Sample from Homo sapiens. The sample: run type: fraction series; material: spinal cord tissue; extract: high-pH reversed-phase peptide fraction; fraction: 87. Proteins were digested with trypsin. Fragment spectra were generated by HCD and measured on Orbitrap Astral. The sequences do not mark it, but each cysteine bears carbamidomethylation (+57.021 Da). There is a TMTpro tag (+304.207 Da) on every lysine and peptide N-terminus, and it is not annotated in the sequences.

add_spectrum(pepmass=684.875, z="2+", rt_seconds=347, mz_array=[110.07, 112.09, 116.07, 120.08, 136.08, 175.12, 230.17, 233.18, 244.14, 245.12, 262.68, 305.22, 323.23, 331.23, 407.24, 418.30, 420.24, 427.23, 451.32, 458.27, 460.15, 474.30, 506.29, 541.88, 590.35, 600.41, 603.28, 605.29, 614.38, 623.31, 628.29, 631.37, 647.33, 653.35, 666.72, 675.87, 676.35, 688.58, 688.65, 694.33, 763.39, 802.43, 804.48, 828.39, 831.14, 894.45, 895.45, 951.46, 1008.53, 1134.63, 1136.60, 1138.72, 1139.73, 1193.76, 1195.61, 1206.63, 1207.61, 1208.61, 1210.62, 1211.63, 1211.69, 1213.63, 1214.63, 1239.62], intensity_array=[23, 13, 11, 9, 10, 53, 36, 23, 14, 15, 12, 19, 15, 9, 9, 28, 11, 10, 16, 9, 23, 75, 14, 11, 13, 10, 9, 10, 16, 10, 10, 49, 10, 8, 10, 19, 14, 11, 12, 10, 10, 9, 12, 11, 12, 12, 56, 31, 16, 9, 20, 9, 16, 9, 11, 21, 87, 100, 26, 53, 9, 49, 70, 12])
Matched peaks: y1+ +R at 175.12 | y4+ +LVS at 474.30 | y6+ +SD at 676.35 | y7+ +S at 763.39 | y8+ +M at 894.45 | y9+ +G at 951.46 | b1+ +L at 418.30 | b6+ at 895.45 | b7+ +L at 1008.53 | y2-H2O+ at 244.14 | y2-NH3+ at 245.12 | p-H2O++ at 675.87 | immonium R-NH3 at 112.09 | whole tag at 305.22
Sequence: LGMSSDLVSR
Reliability: firm, 99%
Modified residues: only the fixed ones | Explained intensity: 28% | Backbone bonds with an ion: 7 of 9 | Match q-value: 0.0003 | Measured neutral mass: 1367.735 Da